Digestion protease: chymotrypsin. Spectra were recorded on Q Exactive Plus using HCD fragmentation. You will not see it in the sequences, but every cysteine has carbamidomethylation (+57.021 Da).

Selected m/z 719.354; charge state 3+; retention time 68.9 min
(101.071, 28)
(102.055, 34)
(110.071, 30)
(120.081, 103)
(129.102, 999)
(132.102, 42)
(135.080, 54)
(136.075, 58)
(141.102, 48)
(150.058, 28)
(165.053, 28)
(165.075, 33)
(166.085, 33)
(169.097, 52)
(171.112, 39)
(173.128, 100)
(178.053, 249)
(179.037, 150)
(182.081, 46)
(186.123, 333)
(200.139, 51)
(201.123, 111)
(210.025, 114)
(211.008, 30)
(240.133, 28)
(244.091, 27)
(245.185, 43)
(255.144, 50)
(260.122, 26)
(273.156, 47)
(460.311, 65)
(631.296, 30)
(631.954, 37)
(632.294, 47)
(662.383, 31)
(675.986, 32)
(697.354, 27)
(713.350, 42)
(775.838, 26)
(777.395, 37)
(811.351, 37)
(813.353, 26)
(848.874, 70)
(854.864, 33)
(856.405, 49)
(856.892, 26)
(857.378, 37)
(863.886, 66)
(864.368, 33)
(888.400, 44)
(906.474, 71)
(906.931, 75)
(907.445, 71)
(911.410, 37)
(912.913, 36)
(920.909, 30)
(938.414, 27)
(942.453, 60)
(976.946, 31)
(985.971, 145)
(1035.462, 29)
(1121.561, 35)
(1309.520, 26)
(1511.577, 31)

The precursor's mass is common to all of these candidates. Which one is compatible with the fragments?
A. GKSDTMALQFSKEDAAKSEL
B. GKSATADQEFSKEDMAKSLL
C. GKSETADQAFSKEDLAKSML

B fits best.

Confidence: 0.99
Fragment matches: imm. Q at 101.071, imm. E at 102.055, imm. F at 120.081, y1 at 132.102, b2-NH3 at 169.097, b2 at 186.123, y2 at 245.185, b3-H2O at 255.144, int. SAT at 260.122, b3 at 273.156, y4 at 460.311, b7 at 631.296, y6 at 662.383, p-H2O^3 at 713.350, b15^2 at 813.353, b16^2 at 848.874, y15^2 at 856.405, b9 at 888.400, y8 at 906.474, y16^2 at 906.931, b17^2 at 912.913, y17^2 at 942.453, y18-H2O^2 at 976.946, y18^2 at 985.971, b10 at 1035.462, y10 at 1121.561